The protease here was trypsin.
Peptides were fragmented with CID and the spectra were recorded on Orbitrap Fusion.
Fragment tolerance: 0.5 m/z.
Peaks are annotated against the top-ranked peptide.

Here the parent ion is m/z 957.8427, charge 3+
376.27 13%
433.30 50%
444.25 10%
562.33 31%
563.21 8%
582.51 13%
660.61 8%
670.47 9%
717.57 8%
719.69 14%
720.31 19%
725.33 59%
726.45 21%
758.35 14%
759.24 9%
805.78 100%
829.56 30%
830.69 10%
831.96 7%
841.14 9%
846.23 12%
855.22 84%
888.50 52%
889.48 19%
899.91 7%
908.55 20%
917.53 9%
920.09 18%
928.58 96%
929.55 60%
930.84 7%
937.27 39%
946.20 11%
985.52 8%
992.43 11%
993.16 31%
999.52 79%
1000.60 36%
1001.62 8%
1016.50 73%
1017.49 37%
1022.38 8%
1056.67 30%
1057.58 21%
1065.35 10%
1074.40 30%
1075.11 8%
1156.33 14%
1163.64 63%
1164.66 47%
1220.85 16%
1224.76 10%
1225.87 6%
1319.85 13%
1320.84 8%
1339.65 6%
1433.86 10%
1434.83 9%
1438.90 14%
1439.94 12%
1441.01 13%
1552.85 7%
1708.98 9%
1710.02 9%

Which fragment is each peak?
376.27 y1 +K[TMT6plex] | 433.30 y2 +G | 562.33 y3 +E | 725.33 y4 +Y | 888.50 y5 +Y | 1016.50 y7 +GA | 1163.64 y8 +F | 582.51 y8(2+) | 660.61 y10(2+) +GV | 1433.86 y11 +N | 717.57 y11(2+) | 908.55 y15(2+) | 937.27 y16(2+) +G | 1022.38 y18(2+) +VA | 444.25 b2 +[TMT6plex]-TI | 829.56 b6 | 999.52 b8 +VA | 1056.67 b9 +G | 1224.76 b11 +PA | 1339.65 b12 +D | 670.47 b12(2+) | 1438.90 b13 +V | 720.31 b13(2+) | 1552.85 b14 +N | 805.78 b15(2+) +G | 1708.98 b16 +V | 855.22 b16(2+) | 992.43 b19(2+) +FGA | 1074.40 b20(2+) +Y | 846.23 b16-H2O(2+) | 1065.35 b20-H2O(2+) | 928.58 b7 or b17(2+) | 563.21 y3+i | 726.45 y4+i | 830.69 b6+i | 889.48 y5+i | 1000.60 b8+i | 1017.49 y7+i | 1164.66 y8+i | 1225.87 b11+i | 1434.83 y11+i | 1439.94 b13+i | 1710.02 b16+i

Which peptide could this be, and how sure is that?
[TMT6plex]-TIWGAAVAGPADVNGVFGAYYEGK[TMT6plex] (very high)